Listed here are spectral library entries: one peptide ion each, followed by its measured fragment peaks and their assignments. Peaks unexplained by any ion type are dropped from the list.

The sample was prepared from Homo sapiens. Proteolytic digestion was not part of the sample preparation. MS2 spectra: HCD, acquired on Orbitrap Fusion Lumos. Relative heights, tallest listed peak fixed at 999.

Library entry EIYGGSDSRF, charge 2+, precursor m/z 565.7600
120.081 10 imm(F)
136.076 539 imm(Y)
193.097 24 YG-CO internal
215.139 649 a2
221.092 79 YG internal
225.124 56 b2-H2O
243.134 163 b2
278.114 22 YGG internal
322.188 13 y2
354.159 14 y7-H2O²⁺
388.187 55 b3-H2O
409.220 265 y3
435.691 25 y8-H2O²⁺
444.696 91 y8²⁺
524.247 75 y4
611.279 93 y5
650.292 17 y6-H2O
668.301 327 y6
707.312 42 y7-H2O
708.301 18 y7-NH3
725.322 999 y7
870.373 20 y8-H2O
871.362 29 y8-NH3
888.386 982 y8
Confidence: secure, 99%

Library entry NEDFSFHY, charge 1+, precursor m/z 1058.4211
110.071 429 imm(H)
120.081 86 imm(F)
216.098 58 a2
244.093 271 b2
257.139 106 FH-CO internal
285.134 221 FH internal
301.129 270 y2-H2O
319.140 999 y2
354.157 46 SFH-H2O internal
359.119 307 b3
372.167 152 SFH internal
466.208 193 y3
489.160 52 b4-NH3
506.189 94 b4
519.236 58 FSFH internal
553.241 155 y4
575.210 127 b5-H2O
593.219 94 b5
700.310 112 y5
815.335 55 y6
849.354 191 a7
877.349 120 b7
Confidence: secure, 99%

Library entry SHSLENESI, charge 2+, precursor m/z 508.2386
110.071 111 imm(H)
132.102 669 y1
199.071 117 ES-H2O internal
201.123 175 y2-H2O
217.082 481 ES internal
219.134 817 y2
225.098 414 b2
244.093 171 EN internal
312.129 212 b3
399.177 136 b7²⁺
407.203 145 b4-H2O
425.216 150 b4
554.256 483 b5
668.300 592 b6
769.350 145 a7
779.333 155 b7-H2O
797.343 999 b7
866.363 399 b8-H2O
884.374 415 b8
Confidence: secure, 99%

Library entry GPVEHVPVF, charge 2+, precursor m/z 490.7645
110.071 69 imm(H)
120.081 591 imm(F)
127.087 177 a2
155.082 123 b2
166.086 856 y1
169.134 217 PV-CO internal
197.129 208 PV internal
237.135 77 HV internal
265.154 80 y2
267.109 86 EH internal
358.690 398 b7²⁺
362.208 156 y3
366.177 265 VEH internal
465.246 123 VEHV internal
520.252 279 b5
562.298 127 PVEHV internal
591.326 202 a6
601.309 85 b6-H2O
619.320 999 b6
716.372 286 b7
787.448 123 a8
815.441 400 b8
Confidence: secure, 99%

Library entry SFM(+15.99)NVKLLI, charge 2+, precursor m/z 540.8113
120.081 546 imm(F)
132.102 352 y1
207.113 999 a2
235.108 266 b2
245.186 268 y2
361.153 148 M(+15.99)NV internal
486.365 231 y4
578.231 153 b5-NH3
595.254 359 b5
723.355 122 b6
772.440 140 b7-CH4SO
819.409 167 b7-NH3
836.435 776 b7
846.514 284 y7
949.513 239 b8
Confidence: secure, 99%